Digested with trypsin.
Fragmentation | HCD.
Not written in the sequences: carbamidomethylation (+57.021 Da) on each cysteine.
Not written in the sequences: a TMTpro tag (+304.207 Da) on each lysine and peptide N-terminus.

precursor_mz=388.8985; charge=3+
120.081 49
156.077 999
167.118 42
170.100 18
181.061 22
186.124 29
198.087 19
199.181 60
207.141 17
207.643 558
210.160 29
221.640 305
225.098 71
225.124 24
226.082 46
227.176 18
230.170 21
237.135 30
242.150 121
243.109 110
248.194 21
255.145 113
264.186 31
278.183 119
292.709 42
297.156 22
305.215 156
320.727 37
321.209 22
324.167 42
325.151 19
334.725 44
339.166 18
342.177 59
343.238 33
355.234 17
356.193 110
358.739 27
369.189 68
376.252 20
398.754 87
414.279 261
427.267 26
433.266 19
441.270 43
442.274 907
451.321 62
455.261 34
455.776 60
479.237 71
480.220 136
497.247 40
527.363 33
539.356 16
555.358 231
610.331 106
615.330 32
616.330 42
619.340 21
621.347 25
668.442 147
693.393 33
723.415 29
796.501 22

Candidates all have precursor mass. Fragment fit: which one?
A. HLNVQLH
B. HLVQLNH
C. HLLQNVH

The answer is C, HLLQNVH. Ion matches (b and y): 7 for A, 7 for B and 15 for C.

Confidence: very high, 99%
Peak assignments: y1 (156.08); y2 (255.15); y3 (369.19); y4 (497.25); y5 (610.33); y6 (723.42); b1 (442.27); b1²⁺ (221.64); b2 (555.36); b2²⁺ (278.18); b3 (668.44); b3²⁺ (334.73); b4 (796.50); b4²⁺ (398.75); b5²⁺ (455.78); y2-H2O (237.14); y4-H2O (479.24); y4-NH3 (480.22); y5-NH3²⁺ (297.16); a1 (414.28); a2 (527.36); int(LL-CO) (199.18); int(LL) (227.18); int(LQ) (242.15); int(QN) (243.11); int(QNV) (342.18); int(LLQ) (355.23); int(LQN) (356.19); int(LQNV) (455.26); whole tag (305.22)